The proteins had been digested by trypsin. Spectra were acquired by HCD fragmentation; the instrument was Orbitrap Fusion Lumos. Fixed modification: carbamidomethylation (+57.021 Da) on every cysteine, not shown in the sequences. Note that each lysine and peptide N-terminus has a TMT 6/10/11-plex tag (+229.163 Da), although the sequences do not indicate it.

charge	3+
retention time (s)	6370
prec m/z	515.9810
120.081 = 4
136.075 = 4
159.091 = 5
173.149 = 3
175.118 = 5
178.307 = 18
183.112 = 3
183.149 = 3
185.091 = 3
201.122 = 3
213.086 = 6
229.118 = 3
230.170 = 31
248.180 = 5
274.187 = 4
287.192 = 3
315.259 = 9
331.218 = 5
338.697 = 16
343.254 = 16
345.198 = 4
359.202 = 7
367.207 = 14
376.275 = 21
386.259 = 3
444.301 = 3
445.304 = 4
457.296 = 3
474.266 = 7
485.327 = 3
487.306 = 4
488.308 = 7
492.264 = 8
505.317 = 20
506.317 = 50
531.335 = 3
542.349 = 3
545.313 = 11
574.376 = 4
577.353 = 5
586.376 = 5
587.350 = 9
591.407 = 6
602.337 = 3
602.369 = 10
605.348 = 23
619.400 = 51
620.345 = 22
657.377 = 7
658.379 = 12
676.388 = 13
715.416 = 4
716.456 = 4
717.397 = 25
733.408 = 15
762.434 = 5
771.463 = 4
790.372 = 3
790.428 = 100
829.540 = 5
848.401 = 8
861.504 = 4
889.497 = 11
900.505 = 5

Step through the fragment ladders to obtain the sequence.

Precursor neutral mass is 1544.921 Da (m/z 515.9810, charge state 3+).

y series, C-terminal end first, starting from the mass of water plus a proton (19.018):
y1 376.275: +357.257 = K(+229.16)
y2 505.317: +129.042 = E
y3 620.345: +115.028 = D
y4 717.397: +97.052 = P
Intact peptide (MH+) less the final y ion: 828.53 = a stretch that the mass alone does not identify

b ladder, read from the N-terminal end, beginning with a proton (1.007):
b1 343.254: +342.247 = L/I with the terminal +229.16
b2 506.317: +163.063 = Y
b3 619.400: +113.083 = L/I
b4 716.456: +97.056 = P
b5 829.540: +113.084 = L/I

The sequence assigned to this spectrum is IYIPLPDEK, and its computed mass is 1544.922 Da. Caveat: nothing in these steps tells L from I.

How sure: almost certain
Matched peaks:
136.08 → imm(Y)
230.17 → intact tag
315.26 → a1
343.25 → b1
359.20 → y4^2
376.28 → y1
487.31 → y2-H2O
488.31 → b2-H2O
505.32 → y2
506.32 → b2
591.41 → a3
602.34 → y3-H2O
619.40 → b3
620.35 → y3
716.46 → b4
717.40 → y4
829.54 → b5